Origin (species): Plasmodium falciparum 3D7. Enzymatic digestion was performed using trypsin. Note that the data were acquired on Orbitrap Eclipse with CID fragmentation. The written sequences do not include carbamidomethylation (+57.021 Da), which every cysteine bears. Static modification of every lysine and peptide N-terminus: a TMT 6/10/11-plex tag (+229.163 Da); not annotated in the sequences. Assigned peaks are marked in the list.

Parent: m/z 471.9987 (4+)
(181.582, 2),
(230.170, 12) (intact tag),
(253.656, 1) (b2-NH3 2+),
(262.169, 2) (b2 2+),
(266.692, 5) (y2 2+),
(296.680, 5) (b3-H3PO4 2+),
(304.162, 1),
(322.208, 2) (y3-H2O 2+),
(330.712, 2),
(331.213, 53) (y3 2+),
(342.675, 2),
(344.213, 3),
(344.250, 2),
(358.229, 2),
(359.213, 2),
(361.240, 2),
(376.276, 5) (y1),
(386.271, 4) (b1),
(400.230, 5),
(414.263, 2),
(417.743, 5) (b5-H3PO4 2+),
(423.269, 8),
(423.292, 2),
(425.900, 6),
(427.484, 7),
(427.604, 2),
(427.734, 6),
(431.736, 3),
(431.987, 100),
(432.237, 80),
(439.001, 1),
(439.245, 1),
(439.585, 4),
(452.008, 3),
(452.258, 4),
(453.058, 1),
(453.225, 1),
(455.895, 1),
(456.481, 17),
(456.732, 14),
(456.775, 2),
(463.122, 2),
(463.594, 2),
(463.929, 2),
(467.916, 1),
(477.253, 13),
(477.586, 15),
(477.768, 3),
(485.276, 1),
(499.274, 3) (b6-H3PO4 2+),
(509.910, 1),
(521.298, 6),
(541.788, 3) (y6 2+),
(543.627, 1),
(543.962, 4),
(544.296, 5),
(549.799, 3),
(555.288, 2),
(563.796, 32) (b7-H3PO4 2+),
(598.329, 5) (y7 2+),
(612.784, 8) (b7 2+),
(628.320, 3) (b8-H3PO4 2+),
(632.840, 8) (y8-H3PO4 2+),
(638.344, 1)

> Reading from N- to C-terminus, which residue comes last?
Lysine, symbol K.

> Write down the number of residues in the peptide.
It contains 10 residues.

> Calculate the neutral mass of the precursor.
That works out to 1883.966 Da: (m/z − 1.00728) × 4.

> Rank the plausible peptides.
RHS(+79.97)IEYEERK (prob. 99%)

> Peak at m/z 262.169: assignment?
The peak at m/z 262.169 is the ion b2 2+, which here means the first 2 residues (RH), charge 2+.

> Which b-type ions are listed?
b1, b2 and b7.

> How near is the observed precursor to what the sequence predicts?
The theoretical value, m/z 471.9988, yields a relative error of -0.2 ppm.

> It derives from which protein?
YL1 nuclear protein, putative (PF3D7_1464000, Q8IKJ7), residues 175 to 184.